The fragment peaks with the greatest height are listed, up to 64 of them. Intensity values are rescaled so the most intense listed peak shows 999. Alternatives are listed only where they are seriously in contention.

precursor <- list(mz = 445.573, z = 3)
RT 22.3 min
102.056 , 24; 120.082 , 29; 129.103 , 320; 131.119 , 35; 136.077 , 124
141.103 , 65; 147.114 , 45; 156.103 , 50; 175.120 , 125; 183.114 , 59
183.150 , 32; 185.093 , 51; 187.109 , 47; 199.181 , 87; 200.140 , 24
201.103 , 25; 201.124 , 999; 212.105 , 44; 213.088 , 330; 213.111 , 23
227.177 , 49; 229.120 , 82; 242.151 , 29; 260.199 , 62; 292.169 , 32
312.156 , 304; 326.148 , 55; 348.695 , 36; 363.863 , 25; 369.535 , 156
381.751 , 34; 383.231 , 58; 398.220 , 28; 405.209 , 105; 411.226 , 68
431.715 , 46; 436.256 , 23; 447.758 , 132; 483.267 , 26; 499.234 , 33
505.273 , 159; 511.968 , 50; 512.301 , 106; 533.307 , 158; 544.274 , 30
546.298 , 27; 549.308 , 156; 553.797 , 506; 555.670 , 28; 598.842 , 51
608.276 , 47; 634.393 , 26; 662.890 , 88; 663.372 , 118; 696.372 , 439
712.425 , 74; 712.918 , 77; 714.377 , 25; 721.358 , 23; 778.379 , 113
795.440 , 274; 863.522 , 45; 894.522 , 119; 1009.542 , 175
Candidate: DLPDVVYKTER (secure)
Elemental formula: C59H95N15O20 | Theoretical neutral mass: 1333.6878 Da | Explained intensity: 65% | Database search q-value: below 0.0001 | From protein: Protein translocase subunit SecA (secA, A0A6N7ITZ6) | Residues: 402-412 | Precursor neutral mass: 1333.697 Da
Ion assignments: 102.06 is imm(E) | 136.08 is imm(Y) | 175.12 is y1 | 185.09 is internal PD-CO | 201.12 is a2 | 213.09 is internal PD | 229.12 is b2 | 292.17 is internal YK | 312.16 is internal PDV | 348.70 is y5++ | 369.54 is y9+++ | 398.22 is y6++ | 405.21 is y3 | 411.23 is internal PDVV | 447.76 is y7++ | 505.27 is y8++ | 533.31 is y4 | 553.80 is y9++ | 696.37 is y5 | 795.44 is y6 | 894.52 is y7 | 1009.54 is y8

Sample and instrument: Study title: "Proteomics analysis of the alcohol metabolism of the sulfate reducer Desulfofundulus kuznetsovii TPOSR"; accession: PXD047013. Sample source (organism): Desulfofundulus sp. TPOSR. Experimental condition: strain: TPOSR (DSM 110707); genome: GCF_011393055.1; material: cells; treatment: lactate (20 mM) as electron donor; time: mid-exponential phase. enzyme=trypsin. Recorded with HCD fragmentation (instrument: Orbitrap Exploris 480).